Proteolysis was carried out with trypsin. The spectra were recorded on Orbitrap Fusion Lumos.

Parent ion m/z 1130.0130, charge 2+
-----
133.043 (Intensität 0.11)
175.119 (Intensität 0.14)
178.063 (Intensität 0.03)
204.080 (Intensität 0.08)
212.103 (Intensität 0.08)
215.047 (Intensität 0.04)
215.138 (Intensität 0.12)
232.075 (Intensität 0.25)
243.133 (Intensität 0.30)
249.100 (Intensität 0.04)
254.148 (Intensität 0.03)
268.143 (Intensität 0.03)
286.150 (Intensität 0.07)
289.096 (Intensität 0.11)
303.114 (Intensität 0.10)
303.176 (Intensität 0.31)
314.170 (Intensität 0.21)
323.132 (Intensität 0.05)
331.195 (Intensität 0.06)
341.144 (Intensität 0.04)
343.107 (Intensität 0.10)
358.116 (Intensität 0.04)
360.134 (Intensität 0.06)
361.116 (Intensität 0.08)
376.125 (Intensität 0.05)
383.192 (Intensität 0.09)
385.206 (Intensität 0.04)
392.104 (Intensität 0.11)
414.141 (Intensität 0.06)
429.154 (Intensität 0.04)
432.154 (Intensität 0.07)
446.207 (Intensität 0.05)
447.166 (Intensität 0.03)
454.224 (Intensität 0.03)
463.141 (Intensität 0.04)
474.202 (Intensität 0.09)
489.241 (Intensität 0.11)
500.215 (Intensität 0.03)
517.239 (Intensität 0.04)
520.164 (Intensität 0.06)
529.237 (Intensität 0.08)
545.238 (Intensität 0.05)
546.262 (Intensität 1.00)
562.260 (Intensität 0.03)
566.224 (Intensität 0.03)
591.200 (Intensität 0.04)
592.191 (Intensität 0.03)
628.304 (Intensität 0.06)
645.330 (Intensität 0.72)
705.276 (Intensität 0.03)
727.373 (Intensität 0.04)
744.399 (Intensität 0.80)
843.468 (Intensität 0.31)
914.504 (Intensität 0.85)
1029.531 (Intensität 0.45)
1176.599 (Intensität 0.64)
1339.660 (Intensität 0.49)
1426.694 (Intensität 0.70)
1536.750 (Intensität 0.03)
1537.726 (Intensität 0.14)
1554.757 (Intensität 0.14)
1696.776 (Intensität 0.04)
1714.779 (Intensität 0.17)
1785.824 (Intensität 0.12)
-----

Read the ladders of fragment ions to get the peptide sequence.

For precursor m/z 1130.0130 and charge 2+: neutral mass 2258.011 Da.

From the C-terminus, the y series, with water plus one proton (19.018) as its origin:
y1 175.119: +156.101 = R
y2 303.176: +128.057 = Q
y? 489.241: +186.065 = a gap that may be W, or A + D, or E + G (this step gives no order)
y? 546.262: +57.021 = G
y? 645.330: +99.068 = V
y? 744.399: +99.069 = V
y? 843.468: +99.069 = V
y? 914.504: +71.036 = A
y? 1029.531: +115.027 = D
y? 1176.599: +147.068 = F
y? 1339.660: +163.061 = Y
y? 1426.694: +87.034 = S
y? 1554.757: +128.063 = Q
y? 1714.779: +160.022 = C(+57.02)
y? 1785.824: +71.045 = A
From the final y ion to the whole peptide (MH+): 473.19 = a stretch of undetermined residues

b series, reading in from the N-terminus, initial value a proton (1.007):
b2 243.133: +242.126 = a gap that may be E + L/I, or K + N (this step gives no order)
b3 314.170: +71.037 = A
b4 474.202: +160.032 = C(+57.02)
b5 545.238: +71.036 = A

Partial sequence: (242.126 Da)AC[+57.0215]AC[+57.0215]QSYFDAVVVG(186.065 Da)QR.

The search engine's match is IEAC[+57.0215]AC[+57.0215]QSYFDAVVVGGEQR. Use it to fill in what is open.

242.126: IE, 242.127 by calculation
186.065: GE, 186.064 by calculation
Its calculated mass is 2258.010 Da, and the precursor gives 2258.011.

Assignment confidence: 0.99
Peaks accounted for: 133.043 -> Imm-C(cam), 175.119 -> y1, 204.080 -> internal AC[+57.0215]-CO, 215.138 -> a2, 232.075 -> internal AC[+57.0215], 243.133 -> b2, 286.150 -> y2-NH3, 289.096 -> internal C[+57.0215]Q, 303.114 -> internal AC[+57.0215]A, 303.176 -> y2, 314.170 -> b3, 343.107 -> internal EAC[+57.0215]-H2O, 358.116 -> internal C[+57.0215]QS-H2O, 360.134 -> internal AC[+57.0215]Q, 361.116 -> internal EAC[+57.0215], 376.125 -> internal C[+57.0215]QS, 385.206 -> internal DAVV, 392.104 -> internal C[+57.0215]AC[+57.0215], 432.154 -> internal EAC[+57.0215]A, 446.207 -> a4, 447.166 -> internal AC[+57.0215]QS, 463.141 -> internal AC[+57.0215]AC[+57.0215], 474.202 -> b4, 489.241 -> y4, 517.239 -> a5, 520.164 -> internal C[+57.0215]AC[+57.0215]Q, 529.237 -> y5-NH3, 545.238 -> b5, 546.262 -> y5, 628.304 -> y6-NH3, 645.330 -> y6, 727.373 -> y7-NH3, 744.399 -> y7, 843.468 -> y8, 914.504 -> y9, 1029.531 -> y10, 1176.599 -> y11, 1339.660 -> y12, 1426.694 -> y13, 1536.750 -> y14-H2O, 1537.726 -> y14-NH3, 1554.757 -> y14, 1696.776 -> y15-H2O, 1714.779 -> y15, 1785.824 -> y16